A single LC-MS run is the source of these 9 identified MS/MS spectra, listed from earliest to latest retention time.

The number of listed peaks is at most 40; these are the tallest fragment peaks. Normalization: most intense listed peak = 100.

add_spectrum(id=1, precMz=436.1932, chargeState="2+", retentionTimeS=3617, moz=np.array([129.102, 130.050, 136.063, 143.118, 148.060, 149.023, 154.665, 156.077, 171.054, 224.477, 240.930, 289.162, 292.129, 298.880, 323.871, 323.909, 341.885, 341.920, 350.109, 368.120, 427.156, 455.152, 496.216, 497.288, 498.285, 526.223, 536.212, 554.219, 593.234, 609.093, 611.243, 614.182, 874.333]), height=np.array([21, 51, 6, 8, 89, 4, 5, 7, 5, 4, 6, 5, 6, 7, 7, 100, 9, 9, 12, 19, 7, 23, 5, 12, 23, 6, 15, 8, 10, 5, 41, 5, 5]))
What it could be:
#1 DDHSVGIE (99%)
Formula: C35H54N10O16 | Precursor mass error: -0.1 ppm | Backbone bonds with an ion: 5 of 7
Fragment assignments:
y1+	148.060
b3+	368.120
b4+	455.152
b5+	554.219
b6+	611.243
y1-H2O+	130.050
b3-H2O+	350.109
b5-H2O+	536.212
b6-H2O+	593.234
a4+	427.156
a5+	526.223

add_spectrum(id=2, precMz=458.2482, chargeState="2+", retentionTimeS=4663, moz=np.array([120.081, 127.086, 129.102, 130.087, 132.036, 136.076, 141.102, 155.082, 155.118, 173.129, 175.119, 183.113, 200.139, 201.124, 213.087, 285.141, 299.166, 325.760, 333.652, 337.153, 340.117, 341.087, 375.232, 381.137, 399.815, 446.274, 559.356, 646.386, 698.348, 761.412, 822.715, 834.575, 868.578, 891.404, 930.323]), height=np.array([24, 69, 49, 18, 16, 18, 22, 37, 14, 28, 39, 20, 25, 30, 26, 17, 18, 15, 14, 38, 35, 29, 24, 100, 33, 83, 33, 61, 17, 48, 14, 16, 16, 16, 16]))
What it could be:
#1 GPDSLASLR (99%)
Formula: C38H66N12O14 | Precursor mass error: -0.3 ppm | Backbone bonds with an ion: 6 of 8
Fragment assignments:
y1+	175.119
y3+	375.232
y4+	446.274
y5+	559.356
y6+	646.386
y7+	761.412
b2+	155.082
a2+	127.086

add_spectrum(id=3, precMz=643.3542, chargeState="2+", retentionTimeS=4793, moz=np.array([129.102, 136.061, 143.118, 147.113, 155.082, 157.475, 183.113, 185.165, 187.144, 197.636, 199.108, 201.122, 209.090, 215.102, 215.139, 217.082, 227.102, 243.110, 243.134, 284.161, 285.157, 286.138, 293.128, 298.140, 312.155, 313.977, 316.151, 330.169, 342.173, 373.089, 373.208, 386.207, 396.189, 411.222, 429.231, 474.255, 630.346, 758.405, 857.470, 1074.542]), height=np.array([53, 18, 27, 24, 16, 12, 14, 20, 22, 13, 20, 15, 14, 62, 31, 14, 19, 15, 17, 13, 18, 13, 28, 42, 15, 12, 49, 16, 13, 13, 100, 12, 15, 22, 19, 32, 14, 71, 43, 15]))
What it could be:
#1 VDTLVGAGVTPEK (99%)
Formula: C56H96N14O20 | Precursor mass error: +1.0 ppm | Backbone bonds with an ion: 8 of 12
Fragment assignments:
y1+	147.113
y3+	373.208
y4+	474.255
y6+	630.346
y8+	758.405
y9+	857.470
b2+	215.102
b3+	316.151
b4+	429.231
y1-H2O+	129.102
b3-H2O+	298.140
b4-H2O+	411.222
internal-VT-H2O	183.113
internal-TL-CO	187.144
internal-TP	199.108
internal-VT	201.122
internal-PE-H2O	209.090
internal-TL	215.139
internal-DT	217.082
internal-PE	227.102
internal-VGAG	285.157
internal-DTL-H2O	312.155
internal-DTL	330.169

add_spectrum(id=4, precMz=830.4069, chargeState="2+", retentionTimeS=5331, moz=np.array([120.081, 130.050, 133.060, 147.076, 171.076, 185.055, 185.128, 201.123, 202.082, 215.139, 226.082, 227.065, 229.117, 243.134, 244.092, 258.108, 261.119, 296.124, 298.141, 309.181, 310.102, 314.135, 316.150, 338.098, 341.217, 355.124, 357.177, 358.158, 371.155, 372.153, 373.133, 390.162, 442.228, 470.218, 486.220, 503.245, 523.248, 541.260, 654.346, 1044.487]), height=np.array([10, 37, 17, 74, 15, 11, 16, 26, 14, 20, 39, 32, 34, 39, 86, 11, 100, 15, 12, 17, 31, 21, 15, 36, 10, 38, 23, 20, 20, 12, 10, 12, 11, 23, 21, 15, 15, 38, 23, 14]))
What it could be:
#1 VESTSPSEGVAIIENQ (90%)
Formula: C69H114N18O29 | Precursor mass error: -0.4 ppm | Backbone bonds with an ion: 7 of 15
Fragment assignments:
y1+	147.076
y2+	261.119
y3+	390.162
y4+	503.245
b2+	229.117
b3+	316.150
b11+	1044.487
y1-NH3+	130.050
y2-NH3+	244.092
y3-H2O+	372.153
y3-NH3+	373.133
b3-H2O+	298.141
b5-H2O+	486.220
a2+	201.123
internal-AI	185.128
internal-IE-CO	215.139
internal-IE	243.134
internal-PSE-H2O	296.124
internal-PSE	314.135
internal-GVAI	341.217
internal-IEN	357.177
internal-PSEG	371.155
internal-PSEGVA	541.260

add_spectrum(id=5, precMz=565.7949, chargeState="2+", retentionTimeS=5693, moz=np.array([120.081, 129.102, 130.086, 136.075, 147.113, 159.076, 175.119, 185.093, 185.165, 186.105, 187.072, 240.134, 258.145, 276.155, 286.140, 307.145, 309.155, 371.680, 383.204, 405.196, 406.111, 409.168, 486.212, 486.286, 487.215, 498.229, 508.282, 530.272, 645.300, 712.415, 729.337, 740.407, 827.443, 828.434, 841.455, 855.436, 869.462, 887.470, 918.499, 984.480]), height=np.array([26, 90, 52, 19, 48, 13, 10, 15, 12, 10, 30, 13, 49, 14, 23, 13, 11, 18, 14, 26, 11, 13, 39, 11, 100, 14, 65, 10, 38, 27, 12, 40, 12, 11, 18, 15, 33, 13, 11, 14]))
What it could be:
#1 DPERFPLEK (99%)
Formula: C51H79N13O16 | Precursor mass error: -1.3 ppm | Backbone bonds with an ion: 7 of 8
Fragment assignments:
y1+	147.113
y2+	276.155
y4+	486.286
y7+	918.499
y8++	508.282
b4+	498.229
b5+	645.300
b6++	371.680
b7+	855.436
b8+	984.480
y1-H2O+	129.102
y1-NH3+	130.086
y2-H2O+	258.145
a2+	185.093
a7+	827.443
internal-PER	383.204
internal-PERF	530.272
internal-PERFPL	740.407
F immonium	120.081

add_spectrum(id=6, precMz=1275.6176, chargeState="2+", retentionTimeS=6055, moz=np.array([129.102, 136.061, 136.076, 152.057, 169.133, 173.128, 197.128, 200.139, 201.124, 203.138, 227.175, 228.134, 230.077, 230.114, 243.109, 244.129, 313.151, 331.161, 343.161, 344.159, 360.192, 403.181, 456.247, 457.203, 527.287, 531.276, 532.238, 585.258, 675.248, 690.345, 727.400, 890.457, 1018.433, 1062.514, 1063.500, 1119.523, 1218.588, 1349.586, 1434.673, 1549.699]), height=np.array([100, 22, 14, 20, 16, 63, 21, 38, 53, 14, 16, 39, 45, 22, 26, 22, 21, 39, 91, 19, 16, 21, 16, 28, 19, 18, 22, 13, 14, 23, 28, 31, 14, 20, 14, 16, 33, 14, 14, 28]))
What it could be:
#1 TVSDKPVYGDGVTDDTQNINDILA (90%)
Formula: C108H172N28O43 | Precursor mass error: +2.9 ppm | Backbone bonds with an ion: 11 of 23
Fragment assignments:
y2+	203.138
b2+	201.124
b4+	403.181
b5+	531.276
b7+	727.400
b8+	890.457
b10+	1062.514
b11+	1119.523
b12+	1218.588
b14+	1434.673
b15+	1549.699
y5-H2O+	527.287
a2+	173.128
internal-GDG	230.077
internal-SDK-H2O	313.151
internal-SDK	331.161
internal-IND	343.161
internal-PVY	360.192
internal-INDI	456.247
internal-NIND	457.203
internal-PVYGD	532.238
Y immonium	136.076

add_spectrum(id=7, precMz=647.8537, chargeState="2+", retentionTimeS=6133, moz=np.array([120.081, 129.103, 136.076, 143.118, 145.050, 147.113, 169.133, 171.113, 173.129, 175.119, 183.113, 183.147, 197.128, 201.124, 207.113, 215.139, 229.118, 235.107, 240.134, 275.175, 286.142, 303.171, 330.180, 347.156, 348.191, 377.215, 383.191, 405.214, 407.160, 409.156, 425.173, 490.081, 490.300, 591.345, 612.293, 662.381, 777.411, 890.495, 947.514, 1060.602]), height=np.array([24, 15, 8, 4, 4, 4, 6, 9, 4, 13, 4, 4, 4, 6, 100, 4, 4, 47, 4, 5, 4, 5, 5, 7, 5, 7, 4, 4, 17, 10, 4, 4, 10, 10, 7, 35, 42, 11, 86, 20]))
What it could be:
#1 SFIGLDATITTR (99%)
Formula: C57H95N15O19 | Precursor mass error: -0.0 ppm | Backbone bonds with an ion: 9 of 11
Fragment assignments:
y1+	175.119
y3+	377.215
y4+	490.300
y5+	591.345
y6+	662.381
y7+	777.411
y8+	890.495
y9+	947.514
y10+	1060.602
b2+	235.107
b3+	348.191
b4+	405.214
b3-H2O+	330.180
a2+	207.113
internal-IG-CO	143.118
internal-IG	171.113
internal-TI-H2O	197.128
internal-LD-CO	201.124
internal-TI	215.139
internal-LD	229.118
internal-GLD	286.142
F immonium	120.081

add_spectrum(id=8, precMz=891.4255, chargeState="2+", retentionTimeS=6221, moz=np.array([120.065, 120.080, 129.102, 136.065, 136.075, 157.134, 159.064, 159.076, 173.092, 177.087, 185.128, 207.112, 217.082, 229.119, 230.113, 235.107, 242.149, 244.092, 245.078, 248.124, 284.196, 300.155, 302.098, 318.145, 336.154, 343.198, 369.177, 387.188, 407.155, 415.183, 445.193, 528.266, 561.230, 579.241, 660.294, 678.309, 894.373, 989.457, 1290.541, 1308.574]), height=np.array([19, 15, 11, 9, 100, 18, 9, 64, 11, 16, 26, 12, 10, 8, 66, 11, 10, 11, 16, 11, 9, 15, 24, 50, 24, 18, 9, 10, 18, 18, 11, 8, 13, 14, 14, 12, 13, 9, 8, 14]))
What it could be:
#1 ATYAGDVTDIDEGILAGT (99%)
Formula: C76H120N18O31 | Precursor mass error: -0.1 ppm | Backbone bonds with an ion: 7 of 17
Fragment assignments:
y1+	120.065
y2+	177.087
y3+	248.124
b2+	173.092
b3+	336.154
b6+	579.241
b7+	678.309
y2-H2O+	159.076
y3-H2O+	230.113
y4-H2O+	343.198
b3-H2O+	318.145
b6-H2O+	561.230
b7-H2O+	660.294
b10-H2O+	989.457
b13-H2O+	1290.541
internal-LA-CO	157.134
internal-LA	185.128
internal-YA-CO	207.112
internal-TD	217.082
internal-DI	229.119
internal-YA	235.107
internal-LAG	242.149
internal-AGD	244.092
internal-DE	245.078
internal-GIL	284.196
internal-EGI	300.155
internal-DEG	302.098
internal-YAGD	407.155
internal-IDEG	415.183
internal-TDID	445.193
Y immonium	136.075

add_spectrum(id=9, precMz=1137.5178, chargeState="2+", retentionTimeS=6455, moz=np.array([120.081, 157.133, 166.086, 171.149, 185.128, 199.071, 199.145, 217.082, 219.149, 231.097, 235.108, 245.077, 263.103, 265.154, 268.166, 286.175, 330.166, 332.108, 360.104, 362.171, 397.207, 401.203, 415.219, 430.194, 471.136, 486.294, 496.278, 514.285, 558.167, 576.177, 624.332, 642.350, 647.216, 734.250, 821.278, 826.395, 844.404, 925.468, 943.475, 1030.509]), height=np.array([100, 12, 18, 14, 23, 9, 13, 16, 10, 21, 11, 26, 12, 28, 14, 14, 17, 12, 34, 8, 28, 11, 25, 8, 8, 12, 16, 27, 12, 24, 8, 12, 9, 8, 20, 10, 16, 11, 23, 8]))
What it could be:
#1 ALTEVQSDVSSASEDEDFVVF (99%)
Formula: C98H148N22O40 | Precursor mass error: -0.6 ppm | Backbone bonds with an ion: 10 of 20
Fragment assignments:
y1+	166.086
y2+	265.154
b2+	185.128
b3+	286.175
b4+	415.219
b5+	514.285
b6+	642.350
b8+	844.404
b9+	943.475
b10+	1030.509
b3-H2O+	268.166
b4-H2O+	397.207
b5-H2O+	496.278
b6-H2O+	624.332
b8-H2O+	826.395
b9-H2O+	925.468
a2+	157.133
a5+	486.294
internal-VV-CO	171.149
internal-SE-H2O	199.071
internal-VV	199.145
internal-SE	217.082
internal-TE	231.097
internal-DF-CO	235.108
internal-ED	245.077
internal-DF	263.103
internal-TEV	330.166
internal-SED	332.108
internal-DED	360.104
internal-DFV	362.171
internal-VQSD	430.194
F immonium	120.081

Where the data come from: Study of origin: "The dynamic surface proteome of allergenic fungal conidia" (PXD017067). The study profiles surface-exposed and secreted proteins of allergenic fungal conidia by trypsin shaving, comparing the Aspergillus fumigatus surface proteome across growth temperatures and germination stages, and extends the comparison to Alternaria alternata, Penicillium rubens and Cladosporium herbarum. The digest was prepared with trypsin. MS instrument: Q Exactive.